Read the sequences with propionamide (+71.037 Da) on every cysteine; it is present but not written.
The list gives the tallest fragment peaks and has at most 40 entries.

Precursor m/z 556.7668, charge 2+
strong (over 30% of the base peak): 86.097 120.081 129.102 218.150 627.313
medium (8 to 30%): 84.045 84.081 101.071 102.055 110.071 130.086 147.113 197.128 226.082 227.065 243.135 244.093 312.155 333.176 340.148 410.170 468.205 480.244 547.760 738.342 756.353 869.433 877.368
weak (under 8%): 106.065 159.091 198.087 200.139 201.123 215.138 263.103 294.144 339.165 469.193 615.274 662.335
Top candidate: QDIEFFDAK, 0.99
Modified residues: none; Explained intensity: 90%; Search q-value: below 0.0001; Protein: Mitochondrial potassium channel ATP-binding subunit (ABCB8, G3MYQ9); Protein positions: 295-303; Measured neutral mass: 1111.519 Da; Order taken from the database: Q1-D2
Marked peaks: 86.097 imm. L/I, 218.150 y(2), 129.102 y(1)-H2O, 627.313 y(5), 120.081 imm. F, 547.760 precursor-H2O++, 147.113 y(1), 756.353 y(6), 84.045 imm. E-H2O, 480.244 y(4), 226.082 b(2)-H2O, 333.176 y(3), 101.071 a(1), 244.093 b(2), 877.368 b(7)-H2O, 84.081 imm. K-NH3, 102.055 imm. E, 869.433 y(7), 340.148 b(3)-NH3, 130.086 y(1)-NH3, 243.135 internal IE, 410.170 internal FFD, 468.205 b(4)-H2O, 738.342 y(6)-H2O, 227.065 b(2)-NH3, 215.138 internal IE-CO, 201.123 y(2)-NH3, 200.139 y(2)-H2O, 469.193 b(4)-NH3, 339.165 b(3)-H2O, 263.103 internal FD, 615.274 b(5)-H2O

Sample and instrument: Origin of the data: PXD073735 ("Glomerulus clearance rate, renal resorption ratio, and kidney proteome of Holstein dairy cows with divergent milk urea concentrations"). Sample from Bos taurus. The sample: strain: German Holstein; material: kidney cortex and medulla; medium: total mixed ration, 15% crude protein. The enzyme used for digestion was trypsin. Data were collected on Q Exactive HF.